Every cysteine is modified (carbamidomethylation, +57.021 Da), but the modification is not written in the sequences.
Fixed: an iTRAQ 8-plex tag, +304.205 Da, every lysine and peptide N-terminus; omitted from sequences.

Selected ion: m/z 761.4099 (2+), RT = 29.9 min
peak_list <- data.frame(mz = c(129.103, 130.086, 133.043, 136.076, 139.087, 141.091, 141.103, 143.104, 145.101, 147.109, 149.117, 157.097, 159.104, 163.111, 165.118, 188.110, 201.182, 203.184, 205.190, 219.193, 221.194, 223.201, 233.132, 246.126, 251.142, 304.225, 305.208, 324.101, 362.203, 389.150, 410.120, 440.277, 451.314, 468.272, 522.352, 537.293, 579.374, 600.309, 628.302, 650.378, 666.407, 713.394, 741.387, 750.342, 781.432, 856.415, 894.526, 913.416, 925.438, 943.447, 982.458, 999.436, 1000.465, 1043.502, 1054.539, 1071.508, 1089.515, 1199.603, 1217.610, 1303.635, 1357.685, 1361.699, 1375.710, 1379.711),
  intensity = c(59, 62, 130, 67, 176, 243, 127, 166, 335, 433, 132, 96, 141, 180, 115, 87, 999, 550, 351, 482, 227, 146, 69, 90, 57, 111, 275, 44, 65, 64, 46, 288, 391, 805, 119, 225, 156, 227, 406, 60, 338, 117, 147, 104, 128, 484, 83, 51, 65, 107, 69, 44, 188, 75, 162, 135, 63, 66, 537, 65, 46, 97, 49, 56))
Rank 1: YCLDSGAK (prob. 99%)
Matched intensity: 39%; Backbone bonds with an ion: 7 of 7; Residues the ladder does not order: none
Labelled peaks:
b1: 468.272
b4: 856.415
b2: 628.302
y1: 451.314
y4: 666.407
a1: 440.277
a2: 600.309
b6: 1000.465
y7: 1054.539
y3: 579.374
b3: 741.387
b7: 1071.508
imm(C(cam)): 133.043
y5: 781.432
y2: 522.352
a3: 713.394
b5: 943.447
y6: 894.526
a7: 1043.502
b6-H2O: 982.458
imm(Y): 136.076
b5-H2O: 925.438
internal CLD: 389.150

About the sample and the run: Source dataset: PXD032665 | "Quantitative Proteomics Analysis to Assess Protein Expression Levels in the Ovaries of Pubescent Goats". Organism(s): Capra hircus. Cleavage enzyme: trypsin. Which instrument? Q Exactive HF.